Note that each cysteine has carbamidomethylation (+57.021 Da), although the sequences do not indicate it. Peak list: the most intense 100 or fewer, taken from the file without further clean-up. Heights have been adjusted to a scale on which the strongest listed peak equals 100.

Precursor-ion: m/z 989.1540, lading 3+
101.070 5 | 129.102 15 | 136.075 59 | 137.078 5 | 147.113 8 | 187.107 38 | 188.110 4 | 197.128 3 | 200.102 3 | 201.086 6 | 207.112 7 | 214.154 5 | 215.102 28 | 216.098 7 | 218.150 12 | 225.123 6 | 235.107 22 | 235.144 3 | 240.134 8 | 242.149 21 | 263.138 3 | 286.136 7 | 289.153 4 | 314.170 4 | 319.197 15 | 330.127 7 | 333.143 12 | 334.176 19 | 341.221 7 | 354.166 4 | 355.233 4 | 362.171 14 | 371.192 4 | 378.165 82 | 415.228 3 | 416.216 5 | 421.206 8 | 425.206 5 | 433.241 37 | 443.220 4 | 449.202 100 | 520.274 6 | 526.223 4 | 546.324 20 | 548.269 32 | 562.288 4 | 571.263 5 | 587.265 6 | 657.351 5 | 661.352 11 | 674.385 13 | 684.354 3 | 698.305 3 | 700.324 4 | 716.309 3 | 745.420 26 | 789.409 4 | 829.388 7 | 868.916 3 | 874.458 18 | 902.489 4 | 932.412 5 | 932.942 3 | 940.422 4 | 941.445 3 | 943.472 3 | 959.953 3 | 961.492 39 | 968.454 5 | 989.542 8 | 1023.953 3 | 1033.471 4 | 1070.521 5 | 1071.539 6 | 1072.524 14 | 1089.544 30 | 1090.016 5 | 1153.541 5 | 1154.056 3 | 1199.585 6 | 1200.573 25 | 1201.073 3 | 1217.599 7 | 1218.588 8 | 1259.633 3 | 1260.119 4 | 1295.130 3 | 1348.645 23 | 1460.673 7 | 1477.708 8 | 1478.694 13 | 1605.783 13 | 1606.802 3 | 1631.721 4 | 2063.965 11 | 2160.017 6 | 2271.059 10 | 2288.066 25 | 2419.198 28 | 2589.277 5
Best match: DVYAVLQLEAEEKEMQQSEAQINTAK
Probability correct: 99%
Mods: none
Formula: C126H205N33O47S
Calculated mass: 2964.4386 Da
Matched intensity: 78%
Cleavages seen: 21 of 25
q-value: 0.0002
Precursor neutral mass: 2964.440 Da
Peak identities: immonium Q 101.07, y1-H2O 129.10, immonium Y 136.08, immonium Y 13C 137.08, y1 147.11, a2 187.11, a2 13C 188.11, internal AQ 200.10, internal EA 201.09, internal YA-CO 207.11, internal LQ-CO 214.15, b2 215.10, internal QS 216.10, y2 218.15, internal YA 235.11, internal VY-CO 235.14, internal LQ 242.15, internal VY 263.14, internal LEA 314.17, y3 319.20, internal EAE 330.13, internal VYA 334.18, internal LQL 355.23, internal QLE 371.19, b3 378.17, y4-H2O 415.23, y4-NH3 416.22, a4 421.21, y4 433.24, b4 449.20, a5 520.27, y5 546.32, b5 548.27, y6-NH3 657.35, b6 661.35, y6 674.39, y7 745.42, b7 789.41, y8 874.46, b8 902.49, y9-H2O 943.47, y9 961.49, y18-NH3++ 1023.95, y10-H2O 1071.54, y10-NH3 1072.52, y10 1089.54, y11-H2O 1199.59, y11-NH3 1200.57, y11 1217.60, y12 1348.65, y13-NH3 1460.67, y13 1477.71, y14 1605.78, y18 2063.97, y19-NH3 2160.02, y20-NH3 2288.07

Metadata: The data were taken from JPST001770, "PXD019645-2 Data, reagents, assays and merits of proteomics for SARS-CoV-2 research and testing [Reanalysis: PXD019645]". The digesting enzyme was trypsin. The spectra were recorded on Orbitrap Fusion Lumos.